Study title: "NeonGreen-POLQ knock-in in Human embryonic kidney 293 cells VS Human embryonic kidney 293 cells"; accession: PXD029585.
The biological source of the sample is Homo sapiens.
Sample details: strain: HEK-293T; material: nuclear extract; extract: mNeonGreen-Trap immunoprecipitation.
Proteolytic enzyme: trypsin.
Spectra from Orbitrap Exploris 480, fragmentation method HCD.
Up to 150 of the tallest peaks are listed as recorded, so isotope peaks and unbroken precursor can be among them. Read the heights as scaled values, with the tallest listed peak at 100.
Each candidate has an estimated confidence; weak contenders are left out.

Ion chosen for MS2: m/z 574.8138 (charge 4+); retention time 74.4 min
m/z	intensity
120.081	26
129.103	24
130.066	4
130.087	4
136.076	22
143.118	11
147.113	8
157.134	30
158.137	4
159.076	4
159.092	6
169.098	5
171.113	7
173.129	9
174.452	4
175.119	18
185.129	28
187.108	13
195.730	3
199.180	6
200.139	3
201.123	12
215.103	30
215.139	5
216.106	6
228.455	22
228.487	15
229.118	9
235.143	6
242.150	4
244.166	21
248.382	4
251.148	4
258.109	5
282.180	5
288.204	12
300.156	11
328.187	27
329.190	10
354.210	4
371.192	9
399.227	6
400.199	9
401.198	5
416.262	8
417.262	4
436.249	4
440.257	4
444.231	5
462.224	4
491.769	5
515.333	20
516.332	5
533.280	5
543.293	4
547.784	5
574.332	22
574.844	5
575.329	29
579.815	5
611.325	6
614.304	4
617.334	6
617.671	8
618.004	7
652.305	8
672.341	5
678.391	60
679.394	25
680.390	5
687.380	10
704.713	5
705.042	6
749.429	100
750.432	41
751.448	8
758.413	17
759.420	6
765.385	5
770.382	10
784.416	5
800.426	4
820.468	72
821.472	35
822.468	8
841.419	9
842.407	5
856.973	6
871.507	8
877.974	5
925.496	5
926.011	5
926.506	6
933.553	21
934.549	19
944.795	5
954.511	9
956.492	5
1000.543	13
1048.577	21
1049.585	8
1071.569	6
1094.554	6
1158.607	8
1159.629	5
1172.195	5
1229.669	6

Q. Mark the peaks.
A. 147.113 = y1 +K, 244.166 = y2 +P, 687.380 = y5 +KEW, 758.413 = y6 +A, 871.507 = y7 +L, 436.249 = y7^2, 1000.543 = y8 +E, 1071.569 = y9 +A, 1158.607 = y10 +S, 579.815 = y10^2, 1229.669 = y11 +A, 800.426 = y14^2 +QEL, 856.973 = y15^2 +L, 925.496 = y16^2 +H, 617.334 = y16^3, 704.713 = y18^3 +VY, 185.129 = b2 +IA, 954.511 = b8, 129.103 = y1-H2O, 130.087 = y1-NH3, 491.769 = y8-H2O^2, 157.134 = a2, 926.506 = a8, 371.192 = int(LQE), 400.199 = int(VYH), 136.076 = Imm-Y, 159.092 = Imm-W, 158.137 = a2 isotope, 617.671 = y16^3 isotope, 618.004 = y16^3 2nd isotope, 705.042 = y18^3 isotope, 759.420 = y6 isotope

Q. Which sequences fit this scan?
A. IAVYHLQELASAELAKEWPK [secure, 99%]

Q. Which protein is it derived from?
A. Zinc finger protein 512 (ZNF512, Q96ME7), residues 345 to 364.

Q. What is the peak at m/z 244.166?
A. m/z 244.166: y2, the last 2 residues (PK), charge 1+.